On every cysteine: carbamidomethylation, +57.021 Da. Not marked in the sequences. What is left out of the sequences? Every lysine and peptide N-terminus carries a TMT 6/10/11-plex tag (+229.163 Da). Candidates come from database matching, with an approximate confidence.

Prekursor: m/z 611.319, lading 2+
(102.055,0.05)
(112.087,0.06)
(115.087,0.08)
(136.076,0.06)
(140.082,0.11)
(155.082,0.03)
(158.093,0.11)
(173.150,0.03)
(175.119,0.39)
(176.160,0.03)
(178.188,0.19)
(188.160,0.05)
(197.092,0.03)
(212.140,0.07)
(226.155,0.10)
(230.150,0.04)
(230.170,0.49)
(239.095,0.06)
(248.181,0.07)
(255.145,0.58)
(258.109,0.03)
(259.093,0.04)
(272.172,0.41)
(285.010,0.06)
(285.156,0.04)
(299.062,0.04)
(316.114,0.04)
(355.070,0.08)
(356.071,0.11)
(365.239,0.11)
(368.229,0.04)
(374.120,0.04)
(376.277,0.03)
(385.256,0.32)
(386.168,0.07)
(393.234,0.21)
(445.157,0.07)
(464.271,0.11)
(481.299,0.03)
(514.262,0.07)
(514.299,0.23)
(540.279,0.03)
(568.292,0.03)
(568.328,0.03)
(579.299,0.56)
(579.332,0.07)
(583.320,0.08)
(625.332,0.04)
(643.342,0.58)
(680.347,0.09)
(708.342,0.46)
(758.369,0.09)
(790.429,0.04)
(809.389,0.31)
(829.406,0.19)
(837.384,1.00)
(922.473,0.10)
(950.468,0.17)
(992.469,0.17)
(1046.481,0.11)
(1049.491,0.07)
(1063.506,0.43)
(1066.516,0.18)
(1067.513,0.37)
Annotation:
175.12 → y1+ +R
272.17 → y2+ +P
385.26 → y3+ +I
514.30 → y4+ +E
643.34 → y5+ +E
758.37 → y6+ +D
829.41 → y7+ +A
393.23 → b1+ +Y
464.27 → b2+ +A
579.30 → b3+ +D
708.34 → b4+ +E
837.38 → b5+ +E
950.47 → b6+ +I
158.09 → y1-NH3+
255.15 → y2-NH3+
368.23 → y3-NH3+
625.33 → y5-H2O+
365.24 → a1+
680.35 → a4+
809.39 → a5+
922.47 → a6+
259.09 → internal EE
316.11 → internal ADE
374.12 → internal DEE
445.16 → internal ADEE
102.06 → imm. E
112.09 → imm. R-NH3
136.08 → imm. Y
230.17 → whole tag
Top candidate: YADEEIPR
Match confidence: confident, 99%
PTMs: only the fixed ones; Calculated monoisotopic mass: 1220.6240 Da; Share of listed intensity explained: 69%; Bonds covered: 7 of 7; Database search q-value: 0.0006; Protein match: Filamin-B (FLNB, O75369); Species: Homo sapiens

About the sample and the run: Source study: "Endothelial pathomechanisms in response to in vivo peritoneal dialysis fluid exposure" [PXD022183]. The sample comes from Homo sapiens. The protein sample was treated with trypsin for digestion. Acquired on Q Exactive with HCD.